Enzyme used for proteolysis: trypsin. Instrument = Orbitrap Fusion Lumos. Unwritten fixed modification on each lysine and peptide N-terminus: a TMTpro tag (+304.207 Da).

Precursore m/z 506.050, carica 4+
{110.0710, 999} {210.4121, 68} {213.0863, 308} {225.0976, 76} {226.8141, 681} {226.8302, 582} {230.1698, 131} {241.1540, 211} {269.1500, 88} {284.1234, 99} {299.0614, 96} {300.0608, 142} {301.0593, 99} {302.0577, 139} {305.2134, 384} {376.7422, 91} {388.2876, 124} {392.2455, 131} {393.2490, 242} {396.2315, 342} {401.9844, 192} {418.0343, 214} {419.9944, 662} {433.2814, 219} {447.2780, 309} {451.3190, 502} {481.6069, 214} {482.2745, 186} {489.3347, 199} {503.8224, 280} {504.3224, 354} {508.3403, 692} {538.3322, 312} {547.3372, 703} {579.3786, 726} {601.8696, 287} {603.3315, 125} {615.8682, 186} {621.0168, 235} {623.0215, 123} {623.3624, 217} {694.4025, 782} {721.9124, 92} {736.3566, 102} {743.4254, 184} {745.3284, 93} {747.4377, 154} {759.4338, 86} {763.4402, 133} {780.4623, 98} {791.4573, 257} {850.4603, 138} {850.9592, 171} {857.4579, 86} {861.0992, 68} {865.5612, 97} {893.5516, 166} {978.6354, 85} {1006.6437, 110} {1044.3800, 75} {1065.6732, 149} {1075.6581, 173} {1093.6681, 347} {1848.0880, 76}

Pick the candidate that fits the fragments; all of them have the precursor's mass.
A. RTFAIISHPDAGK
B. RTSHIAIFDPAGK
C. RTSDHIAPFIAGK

A

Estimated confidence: firm
Annotation: y1 = 451.3190, y2 = 508.3403, y3 = 579.3786, y4 = 694.4025, y5 = 791.4573, y5++ = 396.2315, b4 = 780.4623, b5 = 893.5516, b5++ = 447.2780, b6 = 1006.6437, b6++ = 503.8224, b7 = 1093.6681, b7++ = 547.3372, b8++ = 615.8682, b10++ = 721.9124, b10+++ = 481.6069, b4-NH3 = 763.4402, b7-H2O = 1075.6581, b7-H2O++ = 538.3322, a5 = 865.5612, a6 = 978.6354, a7 = 1065.6732, int. PD = 213.0863, int. SH = 225.0976, int. PDA = 284.1234, Imm-H = 110.0710, tag ion = 305.2134, b6++ isotope = 504.3224